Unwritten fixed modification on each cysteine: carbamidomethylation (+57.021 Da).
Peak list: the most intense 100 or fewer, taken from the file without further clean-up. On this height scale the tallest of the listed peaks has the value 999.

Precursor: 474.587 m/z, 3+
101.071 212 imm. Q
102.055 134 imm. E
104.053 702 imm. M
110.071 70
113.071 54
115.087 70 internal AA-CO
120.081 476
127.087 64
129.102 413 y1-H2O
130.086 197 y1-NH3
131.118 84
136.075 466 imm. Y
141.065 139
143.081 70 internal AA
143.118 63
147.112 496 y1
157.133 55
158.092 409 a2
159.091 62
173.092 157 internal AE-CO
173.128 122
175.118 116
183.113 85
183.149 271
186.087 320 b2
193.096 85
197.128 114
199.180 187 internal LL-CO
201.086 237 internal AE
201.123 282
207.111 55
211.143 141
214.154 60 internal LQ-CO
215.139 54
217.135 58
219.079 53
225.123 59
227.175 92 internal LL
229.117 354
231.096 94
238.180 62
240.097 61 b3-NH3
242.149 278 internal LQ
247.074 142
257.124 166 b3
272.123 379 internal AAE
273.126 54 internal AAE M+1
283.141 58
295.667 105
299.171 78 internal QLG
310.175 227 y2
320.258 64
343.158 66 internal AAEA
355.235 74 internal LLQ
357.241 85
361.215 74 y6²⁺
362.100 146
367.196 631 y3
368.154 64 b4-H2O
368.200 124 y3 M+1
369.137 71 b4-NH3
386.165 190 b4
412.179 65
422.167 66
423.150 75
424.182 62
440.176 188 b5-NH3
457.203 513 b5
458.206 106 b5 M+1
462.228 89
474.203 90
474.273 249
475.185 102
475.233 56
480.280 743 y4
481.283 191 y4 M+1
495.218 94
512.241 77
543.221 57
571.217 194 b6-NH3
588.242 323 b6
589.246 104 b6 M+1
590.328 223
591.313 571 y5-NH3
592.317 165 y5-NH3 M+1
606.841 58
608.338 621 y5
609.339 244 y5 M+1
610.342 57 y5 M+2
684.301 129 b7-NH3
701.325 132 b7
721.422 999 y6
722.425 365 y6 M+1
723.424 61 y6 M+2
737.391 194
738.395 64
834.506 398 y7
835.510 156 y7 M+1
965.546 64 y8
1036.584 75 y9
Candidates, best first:
#1 NAAEAMLLQLGYK: secure
Modifications: none | Chemical formula: C63H104N16O19S | Theoretical neutral mass: 1420.7384 Da | Explained intensity: 71% | Source protein: Double-stranded RNA-binding protein Staufen homolog 2 (STAU2, Q9NUL3) | Species: Homo sapiens | Residues the ladder does not order: N1-A2

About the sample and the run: The analysed material came from Homo sapiens. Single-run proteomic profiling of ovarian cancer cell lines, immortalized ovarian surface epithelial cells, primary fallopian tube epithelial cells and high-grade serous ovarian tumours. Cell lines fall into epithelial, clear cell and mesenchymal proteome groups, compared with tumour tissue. Conditions of this sample: material: primary fallopian tube epithelial cells. Proteolysis: trypsin. The method of fragmentation was HCD.